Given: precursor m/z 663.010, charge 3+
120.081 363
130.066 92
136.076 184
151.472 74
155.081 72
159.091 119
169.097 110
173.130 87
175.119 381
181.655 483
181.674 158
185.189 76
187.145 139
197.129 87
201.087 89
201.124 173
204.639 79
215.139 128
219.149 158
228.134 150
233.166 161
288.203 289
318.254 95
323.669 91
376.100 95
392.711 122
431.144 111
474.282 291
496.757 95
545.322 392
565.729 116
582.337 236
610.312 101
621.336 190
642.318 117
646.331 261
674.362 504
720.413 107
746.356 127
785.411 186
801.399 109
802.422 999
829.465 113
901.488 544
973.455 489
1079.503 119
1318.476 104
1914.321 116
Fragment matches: 175.119 -> y1 +R; 288.203 -> y2 +L; 474.282 -> y3 +W; 545.322 -> y4 +A; 674.362 -> y5 +E; 802.422 -> y6 +Q; 901.488 -> y7 +V; 215.139 -> b2 +LT; 973.455 -> b10; 392.711 -> y6-H2O++; 197.129 -> b2-H2O; 187.145 -> a2; 173.130 -> internal TV-CO; 201.087 -> internal AE; 201.124 -> internal TV; 228.134 -> internal VQ; 431.144 -> internal DAED; 159.091 -> immonium W
Putative IDs:
1. LTGTVADAEDIVQEAWLR 0.99
Modified residues: none
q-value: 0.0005
Measured neutral mass: 1986.008 Da

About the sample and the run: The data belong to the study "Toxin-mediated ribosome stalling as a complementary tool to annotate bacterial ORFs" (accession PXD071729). The biological source of the sample is Mycobacterium tuberculosis H37Rv. Digestion protease: trypsin. The spectra were recorded on Orbitrap Eclipse.